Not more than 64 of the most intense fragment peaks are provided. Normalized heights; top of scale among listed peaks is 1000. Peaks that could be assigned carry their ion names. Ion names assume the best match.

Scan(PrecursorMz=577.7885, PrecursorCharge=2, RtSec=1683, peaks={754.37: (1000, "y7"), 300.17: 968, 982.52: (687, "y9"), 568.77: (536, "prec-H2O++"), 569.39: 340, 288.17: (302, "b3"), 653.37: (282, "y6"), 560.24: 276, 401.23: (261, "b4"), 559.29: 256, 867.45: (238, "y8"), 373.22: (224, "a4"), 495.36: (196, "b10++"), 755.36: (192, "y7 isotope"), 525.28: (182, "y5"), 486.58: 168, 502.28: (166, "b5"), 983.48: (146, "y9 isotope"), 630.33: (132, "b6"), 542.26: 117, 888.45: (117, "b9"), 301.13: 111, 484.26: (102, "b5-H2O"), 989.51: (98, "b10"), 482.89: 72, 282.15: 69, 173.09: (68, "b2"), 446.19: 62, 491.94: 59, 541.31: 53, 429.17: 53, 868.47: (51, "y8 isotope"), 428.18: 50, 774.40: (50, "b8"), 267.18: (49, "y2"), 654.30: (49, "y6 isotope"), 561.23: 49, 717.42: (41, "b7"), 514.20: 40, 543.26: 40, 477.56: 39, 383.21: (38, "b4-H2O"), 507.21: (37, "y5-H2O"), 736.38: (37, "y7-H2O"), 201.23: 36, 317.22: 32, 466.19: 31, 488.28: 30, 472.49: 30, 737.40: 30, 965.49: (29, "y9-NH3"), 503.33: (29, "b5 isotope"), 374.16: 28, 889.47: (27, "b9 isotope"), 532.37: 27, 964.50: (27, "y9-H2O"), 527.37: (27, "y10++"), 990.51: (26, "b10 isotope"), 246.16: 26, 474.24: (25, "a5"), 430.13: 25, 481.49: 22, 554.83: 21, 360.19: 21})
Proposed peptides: {"TAN[Deamidated]ITKSGNTF": "99%"}
PTMs: deamidation on N3
Elemental formula: C49H79N13O19
Calculated monoisotopic mass: 1153.5615 Da
Precursor mass error: +0.8 ppm
Matched intensity: 63%
Cleavages seen: 10 of 10
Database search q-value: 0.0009

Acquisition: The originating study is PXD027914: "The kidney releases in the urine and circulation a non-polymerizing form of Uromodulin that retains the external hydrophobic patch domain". Sample from Homo sapiens. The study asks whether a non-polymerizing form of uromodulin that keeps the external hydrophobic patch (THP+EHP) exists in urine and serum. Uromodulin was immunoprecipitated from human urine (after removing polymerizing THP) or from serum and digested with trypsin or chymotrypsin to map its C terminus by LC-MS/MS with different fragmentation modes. Experimental condition: method: Orbitrap Fusion Lumos, chymotrypsin digest, CID. Proteolytic enzyme: chymotrypsin. For these spectra the fragmentation method was CID. Fragment masses are of low resolution, good to about 0.5 m/z.